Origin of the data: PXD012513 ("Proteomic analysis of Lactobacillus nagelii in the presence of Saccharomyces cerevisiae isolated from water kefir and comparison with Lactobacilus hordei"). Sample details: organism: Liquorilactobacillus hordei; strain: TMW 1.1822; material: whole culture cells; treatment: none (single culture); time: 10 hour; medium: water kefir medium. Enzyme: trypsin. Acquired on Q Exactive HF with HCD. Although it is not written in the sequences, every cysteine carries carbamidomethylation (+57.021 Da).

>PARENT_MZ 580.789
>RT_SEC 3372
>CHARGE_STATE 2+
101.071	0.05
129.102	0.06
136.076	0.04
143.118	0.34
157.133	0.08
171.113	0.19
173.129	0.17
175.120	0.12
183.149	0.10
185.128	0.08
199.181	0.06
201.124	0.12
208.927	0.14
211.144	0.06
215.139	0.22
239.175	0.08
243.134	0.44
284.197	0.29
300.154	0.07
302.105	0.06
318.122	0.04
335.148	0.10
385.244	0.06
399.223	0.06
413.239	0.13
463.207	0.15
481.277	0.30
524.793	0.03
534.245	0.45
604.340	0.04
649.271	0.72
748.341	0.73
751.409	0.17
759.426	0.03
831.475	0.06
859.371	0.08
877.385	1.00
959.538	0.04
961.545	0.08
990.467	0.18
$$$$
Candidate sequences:
#1 GLIEVDAQCR (prob. 0.99)
Formula: C47H81N15O17S | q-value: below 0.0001
Peak identities:
877.39	y7
748.34	y6
649.27	y5
534.25	y4
243.13	internal IE
143.12	a2
284.20	b3
215.14	internal IE-CO
171.11	b2
990.47	y8
463.21	y3
413.24	b4
175.12	y1
335.15	y2
859.37	y7-H2O
385.24	a4
101.07	Q immonium
318.12	y2-NH3